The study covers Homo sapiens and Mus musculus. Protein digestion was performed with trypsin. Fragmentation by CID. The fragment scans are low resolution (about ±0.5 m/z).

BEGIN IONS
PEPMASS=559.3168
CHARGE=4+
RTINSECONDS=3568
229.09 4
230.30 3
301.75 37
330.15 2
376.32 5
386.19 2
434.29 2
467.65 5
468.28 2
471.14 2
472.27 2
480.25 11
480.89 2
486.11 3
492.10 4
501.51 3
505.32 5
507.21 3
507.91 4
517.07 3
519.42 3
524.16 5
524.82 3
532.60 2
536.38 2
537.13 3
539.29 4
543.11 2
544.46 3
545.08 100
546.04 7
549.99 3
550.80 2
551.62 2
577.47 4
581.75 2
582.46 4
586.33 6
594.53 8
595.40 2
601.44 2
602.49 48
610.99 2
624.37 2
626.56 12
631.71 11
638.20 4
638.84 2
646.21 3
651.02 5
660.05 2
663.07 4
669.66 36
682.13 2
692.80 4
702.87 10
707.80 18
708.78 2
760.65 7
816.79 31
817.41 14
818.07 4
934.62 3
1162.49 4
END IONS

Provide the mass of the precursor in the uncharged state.
2233.238 Da, calculated as (m/z − 1.00728) × 4.

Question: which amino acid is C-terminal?
Lysine, K.

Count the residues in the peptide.
The peptide is 14 residues long.

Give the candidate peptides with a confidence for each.
IDIYHYELDIK[TMT6plex]PEK[TMT6plex]
Certainty: 0.99

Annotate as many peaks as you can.
  376.32 y1
  602.49 y3
  301.75 y3 2+
  480.25 y4 2+
  651.02 y7 2+
  631.71 y11 3+
  669.66 y12 3+
  707.80 y13 3+
  229.09 b2
  934.62 b7
  1162.49 b9
  816.79 b11 2+
  545.08 b11 3+
  624.37 b5-H2O